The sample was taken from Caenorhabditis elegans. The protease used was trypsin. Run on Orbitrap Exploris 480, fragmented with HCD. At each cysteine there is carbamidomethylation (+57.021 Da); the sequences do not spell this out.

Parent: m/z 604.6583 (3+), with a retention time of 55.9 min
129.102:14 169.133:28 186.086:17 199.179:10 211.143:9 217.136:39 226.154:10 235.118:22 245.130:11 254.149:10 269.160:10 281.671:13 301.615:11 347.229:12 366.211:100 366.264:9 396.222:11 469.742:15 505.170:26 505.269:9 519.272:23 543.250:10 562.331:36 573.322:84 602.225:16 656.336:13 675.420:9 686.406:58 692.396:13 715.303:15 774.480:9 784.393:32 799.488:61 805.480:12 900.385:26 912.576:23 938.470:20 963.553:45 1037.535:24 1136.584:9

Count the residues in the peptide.
A total of 17 residues.

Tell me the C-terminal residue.
Lysine (K)

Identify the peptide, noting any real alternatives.
CSEGAPLGQLILPESLK
Certainty: 99%

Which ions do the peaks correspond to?
129.102	y1-H2O
347.229	y3
396.222	internal PLGQ
505.170	b5
573.322	y5
602.225	b6
686.406	y6
715.303	b7
799.488	y7
900.385	b9
912.576	y8

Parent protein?
Protein transport protein Sec24C (sec-24.1, Q19371), residues 915 to 931.

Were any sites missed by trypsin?
Count: 0.

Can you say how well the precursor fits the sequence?
Error +1.8 ppm vs. calculated m/z 604.6572.

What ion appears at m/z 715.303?
At m/z 715.303: b7, corresponding to the first 7 residues (CSEGAPL), charge 1+.